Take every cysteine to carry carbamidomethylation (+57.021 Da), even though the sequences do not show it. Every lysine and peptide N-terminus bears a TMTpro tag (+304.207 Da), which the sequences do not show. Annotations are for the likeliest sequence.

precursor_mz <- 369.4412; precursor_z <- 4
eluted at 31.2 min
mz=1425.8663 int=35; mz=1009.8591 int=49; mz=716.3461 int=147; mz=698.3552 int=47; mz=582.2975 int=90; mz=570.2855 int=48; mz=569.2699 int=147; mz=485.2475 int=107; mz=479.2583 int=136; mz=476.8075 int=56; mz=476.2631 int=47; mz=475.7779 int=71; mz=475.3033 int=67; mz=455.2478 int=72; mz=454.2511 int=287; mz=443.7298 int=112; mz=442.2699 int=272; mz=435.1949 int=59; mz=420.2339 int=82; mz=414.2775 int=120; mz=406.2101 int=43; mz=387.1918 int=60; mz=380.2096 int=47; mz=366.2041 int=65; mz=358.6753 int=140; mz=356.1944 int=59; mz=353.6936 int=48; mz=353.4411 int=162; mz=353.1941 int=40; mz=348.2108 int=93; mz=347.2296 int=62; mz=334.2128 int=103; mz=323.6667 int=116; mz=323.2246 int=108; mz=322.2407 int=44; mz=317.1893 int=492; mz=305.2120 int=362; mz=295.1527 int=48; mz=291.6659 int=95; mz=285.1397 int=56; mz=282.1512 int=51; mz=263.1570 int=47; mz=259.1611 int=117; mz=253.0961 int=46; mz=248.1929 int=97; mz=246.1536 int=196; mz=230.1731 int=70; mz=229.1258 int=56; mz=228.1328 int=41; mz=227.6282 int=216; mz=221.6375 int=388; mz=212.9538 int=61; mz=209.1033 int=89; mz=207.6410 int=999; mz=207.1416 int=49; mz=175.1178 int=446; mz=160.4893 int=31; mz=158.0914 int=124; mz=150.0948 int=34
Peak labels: 175.1178 is y(1), 246.1536 is y(2), 317.1893 is y(3), 454.2511 is y(4), 227.6282 is y(4)++, 569.2699 is y(5), 285.1397 is y(5)++, 716.3461 is y(6), 358.6753 is y(6)++, 443.7298 is y(8)++, 442.2699 is b(1), 221.6375 is b(1)++, 295.1527 is b(2)++, 323.6667 is b(3)++, 380.2096 is b(4)++, 158.0914 is y(1)-NH3, 229.1258 is y(2)-NH3, 406.2101 is y(7)-H2O++, 414.2775 is a(1), 353.4411 is p-CH4SO++++, 209.1033 is internal HA, 305.2120 is tag ion, 353.6936 is p-CH4SO++++ iso1
Assignment: HM[Oxidation]GLFDHAAR (99%)
Mods: oxidation on M2
Molecular formula: C58[13C]7H100N18[15N]2O17S
Precursor error: -7.8 ppm
Matched intensity: 55%
Protein match: Isocitrate dehydrogenase [NAD] subunit alpha, mitochondrial (IDH3A, P50213)

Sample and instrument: The study covers Homo sapiens and Bos taurus. Conditions of this sample: strain: Expi293; material: cell line tryptic peptides; treatment: Tris quench. Protease: trypsin. Fragmentation was carried out by HCD, with Orbitrap Ascend as the instrument.